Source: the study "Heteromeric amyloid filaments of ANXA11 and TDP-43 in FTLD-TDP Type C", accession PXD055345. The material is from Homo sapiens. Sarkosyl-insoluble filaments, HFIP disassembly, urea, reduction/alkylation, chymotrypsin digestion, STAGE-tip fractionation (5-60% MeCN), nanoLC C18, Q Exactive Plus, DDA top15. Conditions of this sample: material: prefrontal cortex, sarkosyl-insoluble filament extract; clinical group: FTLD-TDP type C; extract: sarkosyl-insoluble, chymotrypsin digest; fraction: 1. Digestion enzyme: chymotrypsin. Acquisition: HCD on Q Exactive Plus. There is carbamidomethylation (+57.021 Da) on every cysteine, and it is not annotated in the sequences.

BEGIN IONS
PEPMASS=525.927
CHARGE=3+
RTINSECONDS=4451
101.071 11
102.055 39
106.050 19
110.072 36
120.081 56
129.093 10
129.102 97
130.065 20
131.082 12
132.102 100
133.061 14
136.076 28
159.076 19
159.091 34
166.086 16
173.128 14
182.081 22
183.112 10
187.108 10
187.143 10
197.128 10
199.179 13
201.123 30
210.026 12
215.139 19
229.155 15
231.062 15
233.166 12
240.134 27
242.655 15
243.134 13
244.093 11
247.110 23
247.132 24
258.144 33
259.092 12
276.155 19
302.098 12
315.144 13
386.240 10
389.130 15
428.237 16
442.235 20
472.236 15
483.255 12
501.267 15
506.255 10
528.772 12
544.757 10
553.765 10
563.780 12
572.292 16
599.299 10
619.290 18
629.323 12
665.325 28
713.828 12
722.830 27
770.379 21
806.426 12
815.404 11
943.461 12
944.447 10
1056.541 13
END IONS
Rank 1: KEKN(+0.98)QWQLSADDL, probability 90% or KEKNQ(+0.98)WQLSADDL, probability 5%
The fragments leave the site open.
Mods: deamidation on N4 | Calculated monoisotopic mass: 1574.7577 Da | Bonds covered: 10 of 12 | From protein: 2',3'-cyclic-nucleotide 3'-phosphodiesterase (CNP, P09543) | Position in protein: 162-174 | Organism: Homo sapiens | Neutral mass: 1574.759 Da | Stretches of unproven order: K1-E2, A10-D11
Annotated peaks, taking the likeliest candidate: 132.102 (y1); 102.055 (E immonium); 159.091 (W immonium); 258.144 (b2); 665.325 (b11²⁺); 240.134 (b2-H2O); 572.292 (b9²⁺); 472.236 (b7²⁺); 389.130 (SADD internal); 501.267 (b4); 1056.541 (b8); 629.323 (b5); 528.772 (b8²⁺); 713.828 (b12-H2O²⁺); 563.780 (b9-NH3²⁺); 943.461 (b7); 483.255 (b4-H2O); 302.098 (ADD internal); 101.071 (Q immonium); 815.404 (b6); 599.299 (b10-NH3²⁺); 386.240 (b3)